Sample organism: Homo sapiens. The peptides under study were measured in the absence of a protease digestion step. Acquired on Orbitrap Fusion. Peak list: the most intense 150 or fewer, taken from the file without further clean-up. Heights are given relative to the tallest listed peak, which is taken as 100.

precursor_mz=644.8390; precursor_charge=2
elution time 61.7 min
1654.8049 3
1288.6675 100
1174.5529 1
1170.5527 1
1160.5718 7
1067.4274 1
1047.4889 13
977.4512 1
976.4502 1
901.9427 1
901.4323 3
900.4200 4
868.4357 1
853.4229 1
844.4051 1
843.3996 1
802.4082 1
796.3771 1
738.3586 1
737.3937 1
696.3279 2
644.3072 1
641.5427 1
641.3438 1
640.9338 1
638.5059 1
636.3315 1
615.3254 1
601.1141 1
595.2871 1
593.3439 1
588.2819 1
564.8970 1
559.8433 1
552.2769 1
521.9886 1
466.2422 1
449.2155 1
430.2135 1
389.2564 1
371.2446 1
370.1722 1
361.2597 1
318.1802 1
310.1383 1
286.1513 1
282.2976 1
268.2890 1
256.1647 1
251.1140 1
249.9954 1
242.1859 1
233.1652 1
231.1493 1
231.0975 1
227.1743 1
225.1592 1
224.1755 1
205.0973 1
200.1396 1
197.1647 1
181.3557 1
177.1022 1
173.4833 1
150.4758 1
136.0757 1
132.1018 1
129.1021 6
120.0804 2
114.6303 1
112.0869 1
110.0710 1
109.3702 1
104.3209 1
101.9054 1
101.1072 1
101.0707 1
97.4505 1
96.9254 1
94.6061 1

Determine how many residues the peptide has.
11 amino acid residues.

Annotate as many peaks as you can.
{"310.14": "y3 +YGA", "466.24": "y4 +R", "595.29": "y5 +E", "696.33": "y6 +T", "843.40": "y7 +F", "900.42": "y8 +G", "1047.49": "y9 +F", "1160.57": "y10 +L", "242.19": "b2 +KL", "389.26": "b3 +F", "593.34": "b5 +GF", "449.22": "y4-NH3", "224.18": "b2-H2O", "225.16": "b2-NH3", "371.24": "b3-H2O", "101.11": "a1", "361.26": "a3", "1288.67": "precursor", "318.18": "int(LFG)", "112.09": "imm. R-NH3", "120.08": "imm. F", "136.08": "imm. Y", "844.41": "y7 isotope"}

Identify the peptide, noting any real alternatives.
* KLFGFTERYGA, 99%

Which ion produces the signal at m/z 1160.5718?
That peak, m/z 1160.5718, is y10: the last 10 residues (LFGFTERYGA), charge 1+.

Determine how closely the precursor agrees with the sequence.
The expected m/z is 644.8379, making the error +1.8 ppm.